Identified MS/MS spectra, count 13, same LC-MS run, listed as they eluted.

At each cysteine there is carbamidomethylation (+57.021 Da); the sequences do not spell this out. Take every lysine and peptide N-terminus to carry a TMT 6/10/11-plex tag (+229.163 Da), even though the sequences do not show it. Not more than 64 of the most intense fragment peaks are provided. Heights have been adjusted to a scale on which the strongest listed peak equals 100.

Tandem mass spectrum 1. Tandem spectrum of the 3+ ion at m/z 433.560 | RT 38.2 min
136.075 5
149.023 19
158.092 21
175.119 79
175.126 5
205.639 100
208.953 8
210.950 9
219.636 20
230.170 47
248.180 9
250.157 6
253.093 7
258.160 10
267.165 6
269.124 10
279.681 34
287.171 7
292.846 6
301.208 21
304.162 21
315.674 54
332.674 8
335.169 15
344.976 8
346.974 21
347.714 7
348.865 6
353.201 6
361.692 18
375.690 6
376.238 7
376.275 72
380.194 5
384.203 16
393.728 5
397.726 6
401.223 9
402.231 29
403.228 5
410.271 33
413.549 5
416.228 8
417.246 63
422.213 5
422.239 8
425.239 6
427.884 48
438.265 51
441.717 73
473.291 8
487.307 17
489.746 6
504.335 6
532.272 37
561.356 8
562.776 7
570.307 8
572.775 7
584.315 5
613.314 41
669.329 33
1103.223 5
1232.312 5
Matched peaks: 175.12 = y1 +R | 304.16 = y2 +E | 417.25 = y3 +L | 532.27 = y4 +D | 669.33 = y5 +H | 335.17 = y5^2+ | 258.16 = b2^2+ +ER | 315.67 = b3^2+ +D | 384.20 = b4^2+ +H | 441.72 = b5^2+ +D | 562.78 = b7^2+ +LE | 158.09 = y1-NH3 | 613.31 = b3-NH3 | 375.69 = b4-NH3^2+ | 489.75 = b6-NH3^2+ | 427.88 = precursor-NH3^3+ | 253.09 = int DH | 230.17 = intact tag
Best candidate: ERDHDLER (prob. 0.99)

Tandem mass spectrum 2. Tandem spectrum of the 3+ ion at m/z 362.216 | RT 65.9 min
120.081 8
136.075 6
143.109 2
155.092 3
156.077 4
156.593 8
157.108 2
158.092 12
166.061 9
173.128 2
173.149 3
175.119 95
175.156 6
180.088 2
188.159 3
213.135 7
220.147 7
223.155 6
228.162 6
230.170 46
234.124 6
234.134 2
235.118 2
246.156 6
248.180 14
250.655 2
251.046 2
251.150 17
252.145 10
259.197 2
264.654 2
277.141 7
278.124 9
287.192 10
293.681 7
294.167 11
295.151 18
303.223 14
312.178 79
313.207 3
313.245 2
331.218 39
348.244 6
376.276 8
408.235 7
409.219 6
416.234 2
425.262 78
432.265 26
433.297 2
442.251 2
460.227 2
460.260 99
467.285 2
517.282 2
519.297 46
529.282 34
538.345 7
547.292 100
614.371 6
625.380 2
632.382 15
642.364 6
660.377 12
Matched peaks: 175.12 = y1 +R | 312.18 = y2 +H | 156.59 = y2^2+ | 425.26 = y3 +I | 213.14 = y3^2+ | 538.35 = y4 +I | 625.38 = y5 +S | 252.15 = y6^3+ +E | 331.22 = b1 +T | 460.26 = b2 +E | 547.29 = b3 +S | 660.38 = b4 +I | 157.11 = y1-H2O | 158.09 = y1-NH3 | 294.17 = y2-H2O | 295.15 = y2-NH3 | 408.24 = y3-NH3 | 442.25 = b2-H2O | 529.28 = b3-H2O | 642.36 = b4-H2O | 303.22 = a1 | 432.27 = a2 | 519.30 = a3 | 632.38 = a4 | 223.16 = int IH-CO | 251.15 = int IH | 230.17 = intact tag
Best candidate: TESIIHR (prob. 0.99)

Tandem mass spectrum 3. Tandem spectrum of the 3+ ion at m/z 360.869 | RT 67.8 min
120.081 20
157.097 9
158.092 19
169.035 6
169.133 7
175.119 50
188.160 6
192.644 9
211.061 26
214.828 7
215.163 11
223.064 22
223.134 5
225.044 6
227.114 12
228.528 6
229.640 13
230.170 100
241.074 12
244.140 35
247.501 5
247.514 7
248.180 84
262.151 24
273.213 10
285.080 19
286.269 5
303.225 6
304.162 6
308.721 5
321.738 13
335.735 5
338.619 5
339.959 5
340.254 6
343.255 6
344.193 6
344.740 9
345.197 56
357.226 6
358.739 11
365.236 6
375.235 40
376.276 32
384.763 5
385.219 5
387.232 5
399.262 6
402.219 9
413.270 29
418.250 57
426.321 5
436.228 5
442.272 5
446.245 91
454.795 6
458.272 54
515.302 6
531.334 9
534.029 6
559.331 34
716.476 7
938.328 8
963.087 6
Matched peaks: 175.12 = y1 +R | 262.15 = y2 +S | 375.24 = y3 +I | 345.20 = b1 +D | 446.25 = b2 +T | 559.33 = b3 +L | 158.09 = y1-NH3 | 244.14 = y2-H2O | 357.23 = y3-H2O | 458.27 = y4-CH4SO | 418.25 = a2 | 531.33 = a3 | 230.17 = intact tag
Best candidate: DTLM(+15.99)ISR (prob. 0.98)

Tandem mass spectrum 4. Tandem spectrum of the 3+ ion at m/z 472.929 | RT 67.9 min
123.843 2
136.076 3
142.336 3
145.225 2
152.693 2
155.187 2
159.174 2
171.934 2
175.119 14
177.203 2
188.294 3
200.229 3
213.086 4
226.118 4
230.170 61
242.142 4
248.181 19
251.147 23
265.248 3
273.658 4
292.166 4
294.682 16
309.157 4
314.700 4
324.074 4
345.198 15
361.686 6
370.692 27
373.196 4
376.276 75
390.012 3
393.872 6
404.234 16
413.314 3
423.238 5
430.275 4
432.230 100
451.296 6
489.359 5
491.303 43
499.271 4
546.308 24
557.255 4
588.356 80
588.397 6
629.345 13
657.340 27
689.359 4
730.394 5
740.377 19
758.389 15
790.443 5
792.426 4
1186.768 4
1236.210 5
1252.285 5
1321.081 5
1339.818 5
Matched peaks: 376.28 = y1 +K | 491.30 = y2 +D | 588.36 = y3 +P | 294.68 = y3^2+ | 345.20 = b1 +D | 432.23 = b2 +S | 657.34 = b4 +PQ | 758.39 = b5 +T | 740.38 = b5-H2O | 404.23 = a2 | 629.35 = a4 | 730.39 = a5 | 213.09 = int PD | 226.12 = int PQ | 230.17 = intact tag
Best candidate: DSPQTAPDK (prob. 0.99)

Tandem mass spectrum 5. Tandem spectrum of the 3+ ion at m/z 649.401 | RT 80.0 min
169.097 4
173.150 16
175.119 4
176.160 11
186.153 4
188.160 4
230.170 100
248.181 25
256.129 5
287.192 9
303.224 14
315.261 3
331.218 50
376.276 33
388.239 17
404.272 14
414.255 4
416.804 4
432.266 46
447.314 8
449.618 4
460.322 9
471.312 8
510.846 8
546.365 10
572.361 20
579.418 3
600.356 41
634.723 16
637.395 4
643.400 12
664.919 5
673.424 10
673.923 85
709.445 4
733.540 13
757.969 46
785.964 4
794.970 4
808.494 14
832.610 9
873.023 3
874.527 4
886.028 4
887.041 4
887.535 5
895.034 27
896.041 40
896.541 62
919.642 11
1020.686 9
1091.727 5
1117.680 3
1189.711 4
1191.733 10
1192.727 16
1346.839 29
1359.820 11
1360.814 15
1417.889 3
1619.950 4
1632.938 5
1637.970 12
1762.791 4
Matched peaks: 376.28 = y1 +K | 733.54 = y2 +K | 832.61 = y3 +V | 416.80 = y3^2+ | 919.64 = y4 +S | 460.32 = y4^2+ | 1020.69 = y5 +T | 510.85 = y5^2+ | 1091.73 = y6 +A | 546.37 = y6^2+ | 1346.84 = y9 +PGT | 673.92 = y9^2+ | 1417.89 = y10 +A | 709.45 = y10^2+ | 757.97 = y11^2+ +P | 808.49 = y12^2+ +T | 331.22 = b1 +T | 432.27 = b2 +T | 600.36 = b4 +PA | 785.96 = b12^2+ | 664.92 = y9-H2O^2+ | 414.26 = b2-H2O | 303.22 = a1 | 404.27 = a2 | 572.36 = a4 | 643.40 = precursor-H2O^3+ | 169.10 = int PA | 256.13 = int PGT | 230.17 = intact tag
Best candidate: TTPAPGTATSVKK (prob. 0.99)

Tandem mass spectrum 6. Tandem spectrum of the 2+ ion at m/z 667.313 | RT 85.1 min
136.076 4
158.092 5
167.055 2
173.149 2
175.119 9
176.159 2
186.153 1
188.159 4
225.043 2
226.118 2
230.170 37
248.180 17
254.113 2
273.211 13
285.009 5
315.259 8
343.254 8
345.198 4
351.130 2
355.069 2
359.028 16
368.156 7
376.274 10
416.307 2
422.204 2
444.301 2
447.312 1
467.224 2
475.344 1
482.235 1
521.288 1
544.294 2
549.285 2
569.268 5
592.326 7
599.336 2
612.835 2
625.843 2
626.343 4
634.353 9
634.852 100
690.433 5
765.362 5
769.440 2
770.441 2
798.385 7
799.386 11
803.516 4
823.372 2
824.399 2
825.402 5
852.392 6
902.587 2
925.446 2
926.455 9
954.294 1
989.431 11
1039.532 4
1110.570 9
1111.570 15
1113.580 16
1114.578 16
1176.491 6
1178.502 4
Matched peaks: 175.12 = y1 +R | 482.24 = y4 +YGS | 569.27 = y5 +S | 989.43 = y9 | 345.20 = b1 +D | 549.29 = b3 +GF | 765.36 = b5 +SE | 852.39 = b6 +S | 158.09 = y1-NH3 | 521.29 = a3 | 824.40 = a6 | 136.08 = Imm-Y | 230.17 = intact tag
Best candidate: DGFSESYGSR (prob. 0.90)

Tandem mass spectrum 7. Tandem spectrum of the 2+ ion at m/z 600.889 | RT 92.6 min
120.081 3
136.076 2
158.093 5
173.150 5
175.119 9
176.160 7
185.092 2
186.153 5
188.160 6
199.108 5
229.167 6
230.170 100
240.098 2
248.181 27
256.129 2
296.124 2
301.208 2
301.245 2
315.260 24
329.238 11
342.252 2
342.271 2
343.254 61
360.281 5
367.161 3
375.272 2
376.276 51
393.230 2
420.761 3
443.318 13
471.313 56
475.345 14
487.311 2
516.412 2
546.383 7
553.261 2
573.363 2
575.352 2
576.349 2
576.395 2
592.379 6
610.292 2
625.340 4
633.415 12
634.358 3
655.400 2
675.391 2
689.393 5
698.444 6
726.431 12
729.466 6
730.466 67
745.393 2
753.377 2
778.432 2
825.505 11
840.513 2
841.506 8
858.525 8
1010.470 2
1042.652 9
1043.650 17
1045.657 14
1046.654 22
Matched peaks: 376.28 = y1 +K | 475.35 = y2 +V | 546.38 = y3 +A | 633.42 = y4 +S | 730.47 = y5 +P | 858.53 = y6 +Q | 343.25 = b1 +L | 471.31 = b2 +Q | 655.40 = b4 +PS | 726.43 = b5 +A | 825.51 = b6 +V | 840.51 = y6-H2O | 841.51 = y6-NH3 | 420.76 = y6-H2O^2+ | 315.26 = a1 | 443.32 = a2 | 698.44 = a5 | 592.38 = precursor-NH3^2+ | 185.09 = int PS | 256.13 = int PSA | 230.17 = intact tag
Best candidate: LQPSAVK (prob. 0.99)

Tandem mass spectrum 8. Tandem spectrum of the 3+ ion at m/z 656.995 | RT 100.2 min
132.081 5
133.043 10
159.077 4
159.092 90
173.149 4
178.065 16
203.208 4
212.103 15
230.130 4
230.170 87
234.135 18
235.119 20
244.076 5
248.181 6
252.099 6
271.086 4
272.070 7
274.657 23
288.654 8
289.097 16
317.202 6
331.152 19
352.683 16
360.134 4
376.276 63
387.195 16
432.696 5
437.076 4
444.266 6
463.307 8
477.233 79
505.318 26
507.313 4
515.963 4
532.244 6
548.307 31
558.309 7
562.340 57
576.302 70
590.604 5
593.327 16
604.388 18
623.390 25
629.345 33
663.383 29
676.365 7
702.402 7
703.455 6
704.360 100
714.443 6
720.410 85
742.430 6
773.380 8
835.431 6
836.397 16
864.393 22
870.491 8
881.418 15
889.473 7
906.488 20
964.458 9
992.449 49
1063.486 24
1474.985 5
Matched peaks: 376.28 = y1 +K | 505.32 = y2 +E | 562.34 = y3 +G | 663.38 = y4 +T | 720.41 = y5 +G | 906.49 = y6 +W | 317.20 = b1 +S | 477.23 = b2 +C | 576.30 = b3 +V | 704.36 = b4 +Q | 864.39 = b5 +C | 992.45 = b6 +Q | 1063.49 = b7 +A | 702.40 = y5-H2O | 548.31 = a3 | 676.37 = a4 | 836.40 = a5 | 964.46 = a6 | 159.08 = int GT | 289.10 = int QC | 360.13 = int CQA | 133.04 = Imm-C(cam) | 159.09 = Imm-W | 230.17 = intact tag
Best candidate: SCVQCQAWGTGEK (prob. 0.99)

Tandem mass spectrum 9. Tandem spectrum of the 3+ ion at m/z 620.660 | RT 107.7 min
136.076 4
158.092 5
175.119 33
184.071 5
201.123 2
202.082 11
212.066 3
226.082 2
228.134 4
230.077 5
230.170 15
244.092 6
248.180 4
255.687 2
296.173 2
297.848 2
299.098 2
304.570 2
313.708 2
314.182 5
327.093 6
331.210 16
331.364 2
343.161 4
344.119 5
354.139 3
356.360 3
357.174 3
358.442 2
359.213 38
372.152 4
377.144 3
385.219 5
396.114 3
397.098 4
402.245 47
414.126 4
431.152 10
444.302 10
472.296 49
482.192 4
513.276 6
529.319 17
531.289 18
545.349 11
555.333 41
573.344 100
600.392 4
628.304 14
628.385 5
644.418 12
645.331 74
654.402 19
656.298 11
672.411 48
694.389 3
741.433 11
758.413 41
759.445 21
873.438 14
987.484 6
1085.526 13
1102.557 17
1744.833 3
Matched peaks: 175.12 = y1 +R | 331.21 = y3 +GV | 402.25 = y4 +A | 531.29 = y5 +E | 645.33 = y6 +N | 758.41 = y7 +I | 873.44 = y8 +D | 987.48 = y9 +N | 359.21 = b1 +E | 472.30 = b2 +L | 573.34 = b3 +T | 672.41 = b4 +V | 759.45 = b5 +S | 1102.56 = b8 +NND | 158.09 = y1-NH3 | 314.18 = y3-NH3 | 385.22 = y4-NH3 | 513.28 = y5-H2O | 628.30 = y6-NH3 | 555.33 = b3-H2O | 654.40 = b4-H2O | 741.43 = b5-H2O | 1085.53 = b8-NH3 | 444.30 = a2 | 545.35 = a3 | 644.42 = a4 | 184.07 = int SN-H2O | 201.12 = int TV | 202.08 = int SN | 226.08 = int NE-H2O | 228.13 = int IN | 230.08 = int ND | 244.09 = int NE | 343.16 = int NDI | 344.12 = int NND | 357.17 = int INE | 372.15 = int NEAG | 431.15 = int SNND | 230.17 = intact tag
Best candidate: ELTVSNNDINEAGVR (prob. 0.99)

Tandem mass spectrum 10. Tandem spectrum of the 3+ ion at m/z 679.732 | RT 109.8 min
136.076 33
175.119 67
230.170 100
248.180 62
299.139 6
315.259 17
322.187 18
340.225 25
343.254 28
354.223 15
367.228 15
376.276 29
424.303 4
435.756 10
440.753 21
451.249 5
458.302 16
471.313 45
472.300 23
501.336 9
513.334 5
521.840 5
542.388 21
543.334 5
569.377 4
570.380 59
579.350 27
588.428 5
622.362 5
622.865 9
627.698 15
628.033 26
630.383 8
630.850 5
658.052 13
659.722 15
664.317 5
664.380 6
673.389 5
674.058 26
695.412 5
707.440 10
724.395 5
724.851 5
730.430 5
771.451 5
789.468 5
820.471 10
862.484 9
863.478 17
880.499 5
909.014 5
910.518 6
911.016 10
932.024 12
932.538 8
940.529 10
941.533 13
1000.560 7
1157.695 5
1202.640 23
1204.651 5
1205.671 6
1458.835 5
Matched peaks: 175.12 = y1 +R | 880.50 = y7 | 440.75 = y7^2+ | 343.25 = b1 +I | 472.30 = b4^2+ +KNE | 521.84 = b5^2+ +V | 1157.70 = b6 +D | 579.35 = b6^2+ | 622.87 = b7^2+ +S | 673.39 = b8^2+ +T | 862.48 = y7-H2O | 863.48 = y7-NH3 | 664.38 = b8-H2O^2+ | 771.45 = b10-H2O^2+ | 315.26 = a1 | 674.06 = precursor-NH3^3+ | 230.17 = intact tag
Best candidate: IKNEVDSTLTFRR (prob. 0.99)

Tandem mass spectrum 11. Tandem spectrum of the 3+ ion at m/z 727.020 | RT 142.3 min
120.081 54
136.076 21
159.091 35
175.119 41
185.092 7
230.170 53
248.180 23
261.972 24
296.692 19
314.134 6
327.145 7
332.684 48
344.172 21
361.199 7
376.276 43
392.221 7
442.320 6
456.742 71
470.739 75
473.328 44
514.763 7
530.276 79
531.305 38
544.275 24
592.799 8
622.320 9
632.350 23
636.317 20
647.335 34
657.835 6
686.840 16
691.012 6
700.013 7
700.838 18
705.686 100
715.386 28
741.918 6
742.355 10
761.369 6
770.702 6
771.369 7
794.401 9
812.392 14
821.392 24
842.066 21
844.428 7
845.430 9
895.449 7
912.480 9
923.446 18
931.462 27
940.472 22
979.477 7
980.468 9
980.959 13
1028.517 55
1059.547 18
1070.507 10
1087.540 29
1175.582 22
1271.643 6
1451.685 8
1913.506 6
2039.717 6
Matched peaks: 175.12 = y1 +R | 361.20 = y2 +W | 531.31 = y4 +GI | 632.35 = y5 +T | 332.68 = b3^2+ +YRD | 940.47 = b5 +FE | 470.74 = b5^2+ | 1087.54 = b6 +F | 544.28 = b6^2+ | 592.80 = b7^2+ +P | 636.32 = b8^2+ +S | 700.84 = b9^2+ +E | 344.17 = y2-NH3 | 715.39 = y6-CH4SO | 761.37 = y6-H2O | 844.43 = y7-CH4SO | 931.46 = y8-CH4SO | 1028.52 = y9-CH4SO | 1175.58 = y10-CH4SO | 1451.69 = y12-CH4SO | 647.34 = b3-NH3 | 794.40 = b4-NH3 | 923.45 = b5-NH3 | 1070.51 = b6-NH3 | 912.48 = a5 | 1059.55 = a6 | 705.69 = precursor-CH4SO^3+ | 314.13 = int PSE | 120.08 = Imm-F | 136.08 = Imm-Y | 159.09 = Imm-W | 230.17 = intact tag
Best candidate: YRDFEFPSEM(+15.99)TGIWR (prob. 0.99)

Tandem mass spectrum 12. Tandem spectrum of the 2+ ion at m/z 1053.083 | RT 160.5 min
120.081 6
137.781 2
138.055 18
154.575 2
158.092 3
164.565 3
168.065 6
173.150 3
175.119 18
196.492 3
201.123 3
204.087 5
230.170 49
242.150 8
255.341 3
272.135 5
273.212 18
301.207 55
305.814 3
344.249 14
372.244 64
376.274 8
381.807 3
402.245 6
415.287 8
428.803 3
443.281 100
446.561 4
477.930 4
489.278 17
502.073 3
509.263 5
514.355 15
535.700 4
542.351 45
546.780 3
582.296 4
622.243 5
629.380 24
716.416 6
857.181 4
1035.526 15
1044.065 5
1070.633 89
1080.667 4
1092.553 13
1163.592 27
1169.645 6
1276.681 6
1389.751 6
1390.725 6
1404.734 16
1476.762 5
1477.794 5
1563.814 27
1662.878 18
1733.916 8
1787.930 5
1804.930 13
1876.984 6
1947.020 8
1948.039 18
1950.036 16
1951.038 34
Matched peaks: 175.12 = y1 +R | 402.25 = y4 +LGG | 489.28 = y5 +S | 1070.63 = y11 | 1389.75 = y14 +GFD | 1563.81 = y16 +SS | 1662.88 = y17 +V | 1733.92 = y18 +A | 301.21 = b1 +A | 372.24 = b2 +A | 443.28 = b3 +A | 542.35 = b4 +V | 629.38 = b5 +S | 716.42 = b6 +S | 1035.53 = b9 +GFD | 1092.55 = b10 +G | 1163.59 = b11 +A | 1276.68 = b12 +I | 1404.73 = b13 +Q | 158.09 = y1-NH3 | 272.14 = y3-NH3 | 1787.93 = y19-NH3 | 273.21 = a1 | 344.25 = a2 | 415.29 = a3 | 514.36 = a4 | 1044.07 = precursor-H2O^2+ | 201.12 = int SL | 242.15 = int IQ | 120.08 = Imm-F | 230.17 = intact tag
Best candidate: AAAVSSGFDGAIQLVSLGGR (prob. 0.99)

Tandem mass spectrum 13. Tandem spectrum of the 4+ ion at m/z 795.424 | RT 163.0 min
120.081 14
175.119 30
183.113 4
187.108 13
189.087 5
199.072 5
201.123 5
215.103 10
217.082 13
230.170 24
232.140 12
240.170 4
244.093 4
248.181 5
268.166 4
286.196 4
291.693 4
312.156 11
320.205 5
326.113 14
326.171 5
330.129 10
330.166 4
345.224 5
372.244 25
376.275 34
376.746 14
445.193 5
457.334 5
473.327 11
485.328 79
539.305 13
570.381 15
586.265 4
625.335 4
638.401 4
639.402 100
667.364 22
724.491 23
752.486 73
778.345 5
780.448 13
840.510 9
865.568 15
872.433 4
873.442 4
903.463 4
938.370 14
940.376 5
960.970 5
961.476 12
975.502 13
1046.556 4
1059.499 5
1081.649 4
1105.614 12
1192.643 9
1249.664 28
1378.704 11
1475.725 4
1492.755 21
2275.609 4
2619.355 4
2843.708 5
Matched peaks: 175.12 = y1 +R | 232.14 = y2 +G | 345.22 = y3 +I | 539.31 = y5 +GH | 667.36 = y6 +Q | 780.45 = y7 +L | 372.24 = b2 +AA | 485.33 = b3 +L | 639.40 = b5 +PG | 752.49 = b6 +I | 865.57 = b7 +L | 1081.65 = b9 +SE | 1105.61 = y10-CH4SO | 1192.64 = y11-CH4SO | 1249.66 = y12-CH4SO | 1378.70 = y13-CH4SO | 1492.76 = y14-CH4SO | 457.33 = a3 | 724.49 = a6 | 183.11 = int LS-H2O | 187.11 = int DV-CO | 189.09 = int SE-CO | 199.07 = int SE-H2O | 201.12 = int LS | 215.10 = int DV | 217.08 = int SE | 244.09 = int NE | 268.17 = int LPG | 312.16 = int LSE-H2O | 330.13 = int DVD | 330.17 = int LSE | 445.19 = int SELD | 230.17 = intact tag
Best candidate: AALPGILSELDVDVNEGSLM(+15.99)ELQGHIGR (prob. 0.90)

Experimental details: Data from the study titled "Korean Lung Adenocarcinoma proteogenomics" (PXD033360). The sample was prepared from Homo sapiens. The sample was digested using trypsin. Spectra were recorded on Q Exactive using HCD fragmentation.